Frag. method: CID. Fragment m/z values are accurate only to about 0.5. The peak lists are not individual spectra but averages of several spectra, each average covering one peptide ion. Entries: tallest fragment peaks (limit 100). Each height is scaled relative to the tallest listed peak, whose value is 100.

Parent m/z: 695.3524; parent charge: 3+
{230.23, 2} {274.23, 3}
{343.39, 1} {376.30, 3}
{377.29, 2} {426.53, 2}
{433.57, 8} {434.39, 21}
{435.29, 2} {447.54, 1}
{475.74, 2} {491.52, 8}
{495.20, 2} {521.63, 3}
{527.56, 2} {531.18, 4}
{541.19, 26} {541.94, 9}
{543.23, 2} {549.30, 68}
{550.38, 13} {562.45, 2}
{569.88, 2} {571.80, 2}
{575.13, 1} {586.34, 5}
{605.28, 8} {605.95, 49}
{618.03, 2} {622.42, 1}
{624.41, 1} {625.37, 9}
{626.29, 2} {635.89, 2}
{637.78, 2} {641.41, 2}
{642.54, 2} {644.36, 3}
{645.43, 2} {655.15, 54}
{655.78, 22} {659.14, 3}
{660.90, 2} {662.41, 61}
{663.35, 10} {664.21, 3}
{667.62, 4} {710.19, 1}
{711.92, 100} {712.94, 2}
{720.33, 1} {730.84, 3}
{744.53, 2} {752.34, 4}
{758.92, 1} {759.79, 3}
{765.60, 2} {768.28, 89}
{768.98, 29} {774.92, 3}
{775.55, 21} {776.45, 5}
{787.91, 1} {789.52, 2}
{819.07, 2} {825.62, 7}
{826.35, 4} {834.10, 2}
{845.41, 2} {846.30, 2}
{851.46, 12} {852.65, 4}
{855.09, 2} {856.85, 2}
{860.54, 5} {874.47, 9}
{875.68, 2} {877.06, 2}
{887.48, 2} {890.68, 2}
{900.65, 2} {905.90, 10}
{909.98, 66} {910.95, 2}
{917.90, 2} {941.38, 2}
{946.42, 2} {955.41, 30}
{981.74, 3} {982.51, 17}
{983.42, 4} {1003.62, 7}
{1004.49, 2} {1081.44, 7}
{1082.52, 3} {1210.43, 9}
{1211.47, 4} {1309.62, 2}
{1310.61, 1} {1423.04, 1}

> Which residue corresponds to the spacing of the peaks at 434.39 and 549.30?
That is a gap of 114.91, so it matches aspartate (D) (residue mass 115.03).

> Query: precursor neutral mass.
2083.035 Da, which is the difference m/z − 1.00728 multiplied by 3.

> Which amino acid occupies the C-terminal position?
R, arginine.

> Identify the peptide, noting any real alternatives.
[+229.1629]-TYMPEMVEVLIDC[+57.0215]VR
Confidence: confident, 99%

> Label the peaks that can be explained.
y2 274.23 | y3 434.39 | y4 549.30 | y5 662.41 | y6 775.55 | y7 874.47 | y8 1003.62 | b3 625.37 | b5 851.46 | b6 982.51 | b7 1081.44 | b7²⁺ 541.19 | b8²⁺ 605.95 | b9 1309.62 | b9²⁺ 655.15 | b10²⁺ 711.92 | b11²⁺ 768.28 | b13²⁺ 905.90 | b14²⁺ 955.41 | y5-H2O 644.36 | y3 isotope 435.29 | y4 isotope 550.38 | b3 isotope 626.29 | y5 isotope 663.35 | y6 isotope 776.45 | b5 isotope 852.65 | b6 isotope 983.42 | y8 isotope 1004.49 | b7 isotope 1082.52 | b9 isotope 1310.61

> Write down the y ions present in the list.
y2, y3, y4, y5, y6, y7 and y8.

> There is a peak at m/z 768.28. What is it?
The peak at m/z 768.28 is the ion b11²⁺, which here means the first 11 residues (TYMPEMVEVLI), charge 2+.

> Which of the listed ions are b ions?
b3, b5, b6, b7, b8, b9, b10, b11, b13 and b14.